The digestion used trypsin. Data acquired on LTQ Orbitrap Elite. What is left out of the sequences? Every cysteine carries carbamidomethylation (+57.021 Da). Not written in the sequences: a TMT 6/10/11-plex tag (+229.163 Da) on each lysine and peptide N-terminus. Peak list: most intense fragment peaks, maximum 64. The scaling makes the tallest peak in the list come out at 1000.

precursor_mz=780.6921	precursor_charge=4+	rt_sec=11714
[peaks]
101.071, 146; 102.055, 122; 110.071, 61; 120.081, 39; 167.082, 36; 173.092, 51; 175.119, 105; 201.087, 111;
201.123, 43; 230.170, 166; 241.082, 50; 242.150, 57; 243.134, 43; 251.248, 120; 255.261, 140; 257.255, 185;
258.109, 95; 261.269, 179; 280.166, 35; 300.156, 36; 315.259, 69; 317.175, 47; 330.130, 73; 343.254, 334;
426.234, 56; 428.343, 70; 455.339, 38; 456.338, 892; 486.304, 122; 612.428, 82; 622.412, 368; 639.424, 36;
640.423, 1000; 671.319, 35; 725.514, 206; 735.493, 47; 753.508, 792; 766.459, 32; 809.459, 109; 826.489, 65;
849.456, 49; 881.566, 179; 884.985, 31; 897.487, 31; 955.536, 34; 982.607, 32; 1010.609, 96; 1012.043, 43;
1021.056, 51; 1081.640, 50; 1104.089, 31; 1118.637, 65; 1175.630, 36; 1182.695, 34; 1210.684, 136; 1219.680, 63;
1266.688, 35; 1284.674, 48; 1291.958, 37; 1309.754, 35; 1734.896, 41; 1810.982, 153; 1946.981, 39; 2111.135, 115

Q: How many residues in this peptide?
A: It contains 25 residues.

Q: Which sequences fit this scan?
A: LIPSLQEAEVLEEWTGLRPSRPTIR (confidence 99%)

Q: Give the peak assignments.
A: imm Q 101.07; imm E 102.06; EA-CO internal 173.09; y1 175.12; EA internal 201.09; SL internal 201.12; cleaved tag 230.17; LQ internal 242.15; LE internal 243.13; QE internal 258.11; AEV internal 300.16; a1 315.26; EAE internal 330.13; b1 343.25; PSLQ internal 426.23; a2 428.34; b2 456.34; y4 486.30; a4 612.43; b4-H2O 622.41; b4 640.42; a5 725.51; b5-H2O 735.49; b5 753.51; y7-NH3 809.46; y7 826.49; y14++ 849.46; b6 881.57; y15-NH3++ 897.49; y16++ 955.54; a7 982.61; b7 1010.61; b8 1081.64; a9 1182.70; b9 1210.68; b10 1309.75; y15 1810.98

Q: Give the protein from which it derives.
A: D-amino-acid oxidase (MGAL_10B010432, A0A8B6CHT6), residues 264 to 288.